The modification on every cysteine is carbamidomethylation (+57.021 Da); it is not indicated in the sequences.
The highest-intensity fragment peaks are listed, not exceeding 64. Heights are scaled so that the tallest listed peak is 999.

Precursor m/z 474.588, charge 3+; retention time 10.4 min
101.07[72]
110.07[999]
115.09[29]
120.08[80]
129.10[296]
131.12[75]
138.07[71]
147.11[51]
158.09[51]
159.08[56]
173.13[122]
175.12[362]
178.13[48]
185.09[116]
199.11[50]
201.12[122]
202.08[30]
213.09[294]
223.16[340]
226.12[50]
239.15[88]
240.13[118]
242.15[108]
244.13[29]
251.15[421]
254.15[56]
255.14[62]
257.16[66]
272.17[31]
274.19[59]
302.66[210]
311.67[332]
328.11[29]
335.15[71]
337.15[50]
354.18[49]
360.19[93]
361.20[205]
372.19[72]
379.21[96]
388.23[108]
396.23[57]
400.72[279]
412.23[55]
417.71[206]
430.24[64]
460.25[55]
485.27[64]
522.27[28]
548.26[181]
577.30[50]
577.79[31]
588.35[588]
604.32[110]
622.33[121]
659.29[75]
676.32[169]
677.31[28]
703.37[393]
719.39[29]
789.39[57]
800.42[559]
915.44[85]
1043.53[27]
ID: HLQKDPDLSNVR
Match probability: 0.99
Monoisotopic mass: 1420.7423 Da
Share of listed intensity explained: 76%
Bond coverage: 9 of 11
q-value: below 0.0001
Residues the ladder does not order: H1-L2, L8-S9
Fragment ions: 101.07 imm(Q), 110.07 imm(H), 158.09 y1-NH3, 173.13 int LS-CO, 175.12 y1, 185.09 int DP-CO, 201.12 int LS, 202.08 int SN, 213.09 int DP, 223.16 a2, 242.15 int LQ, 244.13 int KD, 251.15 b2, 257.16 y2-NH3, 274.19 y2, 302.66 b5-H2O^2, 311.67 b5^2, 328.11 int DPD, 360.19 b6^2, 361.20 b3-H2O, 372.19 int QKD, 379.21 b3, 388.23 y3, 400.72 y7^2, 417.71 b7^2, 522.27 y9^2, 577.30 y10-H2O^2, 577.79 y10-NH3^2, 588.35 y5, 604.32 b5-H2O, 622.33 b5, 703.37 y6, 719.39 b6, 800.42 y7, 915.44 y8

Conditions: Source organism: Myxococcus xanthus DK 1622. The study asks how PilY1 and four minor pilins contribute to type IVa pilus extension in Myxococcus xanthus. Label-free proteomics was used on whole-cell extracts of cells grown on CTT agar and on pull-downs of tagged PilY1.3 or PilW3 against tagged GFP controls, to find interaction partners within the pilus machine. enzyme=trypsin. Acquisition instrument: Q Exactive.